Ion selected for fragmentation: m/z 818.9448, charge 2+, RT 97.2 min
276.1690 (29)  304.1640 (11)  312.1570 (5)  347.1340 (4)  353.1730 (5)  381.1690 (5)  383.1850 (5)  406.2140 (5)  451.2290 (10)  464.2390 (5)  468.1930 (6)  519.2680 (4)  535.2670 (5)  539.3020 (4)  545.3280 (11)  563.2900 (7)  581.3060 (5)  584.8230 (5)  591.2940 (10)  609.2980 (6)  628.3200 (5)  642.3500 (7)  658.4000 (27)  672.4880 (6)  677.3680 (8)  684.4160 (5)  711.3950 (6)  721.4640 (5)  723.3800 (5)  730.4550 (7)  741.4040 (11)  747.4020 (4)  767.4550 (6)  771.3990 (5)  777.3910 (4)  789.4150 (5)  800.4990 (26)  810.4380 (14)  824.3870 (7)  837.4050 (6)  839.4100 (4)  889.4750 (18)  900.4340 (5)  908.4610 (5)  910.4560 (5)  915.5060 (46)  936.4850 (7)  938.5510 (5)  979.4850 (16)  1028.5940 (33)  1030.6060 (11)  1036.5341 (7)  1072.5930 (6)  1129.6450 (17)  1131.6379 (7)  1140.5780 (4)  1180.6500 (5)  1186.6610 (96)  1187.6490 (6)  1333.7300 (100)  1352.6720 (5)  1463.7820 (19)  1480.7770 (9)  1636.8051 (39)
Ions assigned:
m/z 545.3280: y5
m/z 800.4990: y8 +AAI
m/z 915.5060: y9 +D
m/z 1028.5940: y10 +L
m/z 1129.6450: y11 +T
m/z 1186.6610: y12 +G
m/z 1333.7300: y13 +F
m/z 1480.7770: y14 +F
m/z 304.1640: b2 +[Carbamidomethyl]-VF
m/z 451.2290: b3 +F
m/z 609.2980: b5 +GT
m/z 837.4050: b7 +LD
m/z 908.4610: b8 +A
m/z 979.4850: b9 +A
m/z 584.8230: y12-H2O++
m/z 1463.7820: y14-NH3
m/z 591.2940: b5-H2O
m/z 276.1690: a2
m/z 581.3060: a5
m/z 810.4380: parent-NH3++
Top hit: [Carbamidomethyl]-VFFGTLDAAIVALDK, 80%
Measured neutral mass: 1635.875 Da

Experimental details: Peptides were produced with trypsin as the protease. Source instrument: timsTOF Pro.